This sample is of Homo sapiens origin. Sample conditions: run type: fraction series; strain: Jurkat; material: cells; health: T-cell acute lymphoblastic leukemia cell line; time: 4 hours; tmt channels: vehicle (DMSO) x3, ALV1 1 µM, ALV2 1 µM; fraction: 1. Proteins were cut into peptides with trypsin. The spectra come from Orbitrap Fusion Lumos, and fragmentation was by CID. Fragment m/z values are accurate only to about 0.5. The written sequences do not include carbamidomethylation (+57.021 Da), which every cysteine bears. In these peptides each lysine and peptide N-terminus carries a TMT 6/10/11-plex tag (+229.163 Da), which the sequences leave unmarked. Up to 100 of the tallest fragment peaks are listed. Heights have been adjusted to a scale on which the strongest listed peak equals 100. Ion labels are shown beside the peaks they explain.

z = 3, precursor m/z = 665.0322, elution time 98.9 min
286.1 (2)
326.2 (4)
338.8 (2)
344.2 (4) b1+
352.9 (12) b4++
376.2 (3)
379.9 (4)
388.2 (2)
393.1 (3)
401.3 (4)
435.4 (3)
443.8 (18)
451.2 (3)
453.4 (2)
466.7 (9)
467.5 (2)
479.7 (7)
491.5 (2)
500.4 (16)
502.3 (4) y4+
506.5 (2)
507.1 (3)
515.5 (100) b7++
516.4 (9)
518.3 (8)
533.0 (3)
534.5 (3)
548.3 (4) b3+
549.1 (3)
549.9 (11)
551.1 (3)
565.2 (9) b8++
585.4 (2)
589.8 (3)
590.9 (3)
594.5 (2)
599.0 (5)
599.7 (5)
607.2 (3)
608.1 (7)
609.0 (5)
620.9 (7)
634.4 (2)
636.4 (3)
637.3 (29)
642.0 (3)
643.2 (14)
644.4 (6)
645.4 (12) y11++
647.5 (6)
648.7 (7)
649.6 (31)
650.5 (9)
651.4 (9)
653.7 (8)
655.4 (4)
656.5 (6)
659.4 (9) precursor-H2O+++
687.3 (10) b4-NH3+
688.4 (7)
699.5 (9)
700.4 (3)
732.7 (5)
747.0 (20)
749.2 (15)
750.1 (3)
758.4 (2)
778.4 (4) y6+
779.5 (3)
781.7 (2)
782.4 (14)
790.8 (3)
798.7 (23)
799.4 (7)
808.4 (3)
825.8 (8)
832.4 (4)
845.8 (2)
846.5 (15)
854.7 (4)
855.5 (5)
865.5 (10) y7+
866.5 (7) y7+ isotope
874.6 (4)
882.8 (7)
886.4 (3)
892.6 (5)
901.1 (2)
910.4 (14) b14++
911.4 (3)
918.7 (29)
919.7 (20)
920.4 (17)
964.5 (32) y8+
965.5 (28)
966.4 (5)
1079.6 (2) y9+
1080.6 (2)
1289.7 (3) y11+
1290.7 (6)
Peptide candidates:
- NGFRPLDVSLYAQQR, 0.99
Modifications: only the fixed ones
Precursor mass error: +0.2 ppm
From protein: La-related protein 4B (LARP4B, Q92615)
Position in protein: 322-336
Measured neutral mass: 1992.075 Da
Residues whose order the peaks leave open: G2-F3, P5-L6, L10-Y11, A12-Q14